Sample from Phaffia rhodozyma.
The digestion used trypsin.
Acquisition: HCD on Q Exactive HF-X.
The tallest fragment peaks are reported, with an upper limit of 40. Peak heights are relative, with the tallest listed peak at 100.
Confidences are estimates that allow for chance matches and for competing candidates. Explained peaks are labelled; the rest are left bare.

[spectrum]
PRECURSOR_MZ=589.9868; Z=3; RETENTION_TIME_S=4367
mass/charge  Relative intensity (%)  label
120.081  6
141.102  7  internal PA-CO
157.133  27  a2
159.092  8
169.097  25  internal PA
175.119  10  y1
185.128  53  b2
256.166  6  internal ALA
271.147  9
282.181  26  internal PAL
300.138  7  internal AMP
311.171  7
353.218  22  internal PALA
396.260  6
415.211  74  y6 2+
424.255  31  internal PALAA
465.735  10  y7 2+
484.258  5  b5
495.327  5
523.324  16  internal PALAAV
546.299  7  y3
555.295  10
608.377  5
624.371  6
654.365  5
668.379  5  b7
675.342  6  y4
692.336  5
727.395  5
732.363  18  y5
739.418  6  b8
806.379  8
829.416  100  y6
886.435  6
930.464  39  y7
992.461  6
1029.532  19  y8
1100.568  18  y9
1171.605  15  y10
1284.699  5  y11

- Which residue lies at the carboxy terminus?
  It is arginine (R).

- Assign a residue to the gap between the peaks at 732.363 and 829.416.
  The residue mass of proline (P) is 97.053, which matches the gap of 97.053.

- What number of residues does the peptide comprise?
  The peptide is 16 residues long.

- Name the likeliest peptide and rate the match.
  LAMPALAAVTPGEK[+114.0429]ER [very high, 99%]